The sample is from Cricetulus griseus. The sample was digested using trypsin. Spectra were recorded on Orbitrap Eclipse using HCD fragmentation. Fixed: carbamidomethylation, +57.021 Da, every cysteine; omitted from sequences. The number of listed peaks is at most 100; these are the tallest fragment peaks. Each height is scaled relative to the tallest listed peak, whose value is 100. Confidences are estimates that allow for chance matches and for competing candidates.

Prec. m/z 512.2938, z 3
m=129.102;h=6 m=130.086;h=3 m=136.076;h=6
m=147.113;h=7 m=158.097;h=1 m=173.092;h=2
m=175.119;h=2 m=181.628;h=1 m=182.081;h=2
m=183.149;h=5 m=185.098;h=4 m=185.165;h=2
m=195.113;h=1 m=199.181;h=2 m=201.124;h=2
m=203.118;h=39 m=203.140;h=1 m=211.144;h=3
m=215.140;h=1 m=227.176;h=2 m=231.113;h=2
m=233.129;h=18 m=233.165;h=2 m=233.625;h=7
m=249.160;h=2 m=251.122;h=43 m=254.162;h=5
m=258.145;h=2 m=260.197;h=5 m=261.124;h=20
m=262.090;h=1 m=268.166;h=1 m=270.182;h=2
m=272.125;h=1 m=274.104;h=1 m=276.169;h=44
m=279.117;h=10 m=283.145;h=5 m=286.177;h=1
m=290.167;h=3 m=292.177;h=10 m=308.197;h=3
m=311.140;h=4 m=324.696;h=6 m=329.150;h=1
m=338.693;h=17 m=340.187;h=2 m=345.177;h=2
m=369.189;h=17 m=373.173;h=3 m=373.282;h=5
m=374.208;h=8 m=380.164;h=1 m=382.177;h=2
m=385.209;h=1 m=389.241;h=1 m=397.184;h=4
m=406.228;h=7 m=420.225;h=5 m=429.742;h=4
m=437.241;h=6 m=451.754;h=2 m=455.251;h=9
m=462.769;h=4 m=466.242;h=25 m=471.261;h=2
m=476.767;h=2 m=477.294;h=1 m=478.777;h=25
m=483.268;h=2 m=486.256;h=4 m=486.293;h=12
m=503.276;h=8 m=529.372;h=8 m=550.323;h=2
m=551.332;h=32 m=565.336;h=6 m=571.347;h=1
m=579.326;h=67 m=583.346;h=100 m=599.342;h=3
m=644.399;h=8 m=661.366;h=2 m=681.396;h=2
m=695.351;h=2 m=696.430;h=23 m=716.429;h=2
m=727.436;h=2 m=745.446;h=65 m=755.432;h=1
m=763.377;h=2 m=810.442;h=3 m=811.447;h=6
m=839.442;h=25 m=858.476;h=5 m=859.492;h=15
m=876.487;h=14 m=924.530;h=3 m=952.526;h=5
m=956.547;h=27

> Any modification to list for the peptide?
No modifications to list.

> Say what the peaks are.
y1-H2O+ (129.10), y1-NH3+ (130.09), immonium Y (136.08), y1+ (147.11), internal PI-CO (183.15), b3++ (185.10), internal PP (195.11), internal PI (211.14), internal PY-CO (233.13), b4++ (233.63), b2+ (254.16), y2-H2O+ (258.15), internal PY (261.12), b5++ (290.17), y5++ (292.18), internal PIP (308.20), b6++ (338.69), internal PLE (340.19), b3+ (369.19), internal IPY (374.21), y3+ (389.24), b7++ (420.23), internal PPLE (437.24), b4+ (466.24), internal PIPY (471.26), b8++ (476.77), y8++ (478.78), y4+ (486.29), a5+ (551.33), y5-H2O+ (565.34), b5+ (579.33), y5+ (583.35), internal PIPYLP (681.40), y6+ (696.43), a7+ (811.45), b7+ (839.44), y7+ (859.49), a8+ (924.53), b8+ (952.53), y8+ (956.55)

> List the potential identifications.
  PRDPIPYLPPLEK, probability 99%

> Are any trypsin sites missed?
1 left uncut: after R2.

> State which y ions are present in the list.
y1, y3, y4, y5, y6, y7 and y8.